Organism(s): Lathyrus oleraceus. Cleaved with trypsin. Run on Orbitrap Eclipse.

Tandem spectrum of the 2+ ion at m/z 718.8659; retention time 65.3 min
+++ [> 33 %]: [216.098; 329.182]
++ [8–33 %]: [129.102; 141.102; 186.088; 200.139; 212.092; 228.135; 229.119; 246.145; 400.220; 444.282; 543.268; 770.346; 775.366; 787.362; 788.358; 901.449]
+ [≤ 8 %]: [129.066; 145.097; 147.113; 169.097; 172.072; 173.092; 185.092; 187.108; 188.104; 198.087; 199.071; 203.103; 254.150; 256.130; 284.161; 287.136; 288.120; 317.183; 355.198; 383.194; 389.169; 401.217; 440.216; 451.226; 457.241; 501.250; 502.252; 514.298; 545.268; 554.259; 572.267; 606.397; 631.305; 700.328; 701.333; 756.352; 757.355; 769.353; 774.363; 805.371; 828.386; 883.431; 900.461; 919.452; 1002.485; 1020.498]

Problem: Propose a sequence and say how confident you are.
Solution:
  TNIAGSSSSITTANL [very strong]

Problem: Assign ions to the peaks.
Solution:
246.145,y2
317.183,y3
216.098,b2
329.182,b3
400.220,b4
457.241,b5
631.305,b7
805.371,b9
228.135,y2-H2O
229.119,y2-NH3
502.252,y5-NH3
198.087,b2-H2O
199.071,b2-NH3
383.194,b4-NH3
440.216,b5-NH3
700.328,b8-H2O
787.362,b9-H2O
188.104,a2
129.066,AG internal
145.097,TA-CO internal
173.092,TA internal
185.092,TT-H2O internal
186.088,AN internal
203.103,TT internal
287.136,TAN internal

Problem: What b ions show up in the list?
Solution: b2, b3, b4, b5, b7 and b9.

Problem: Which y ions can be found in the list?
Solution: y2 and y3.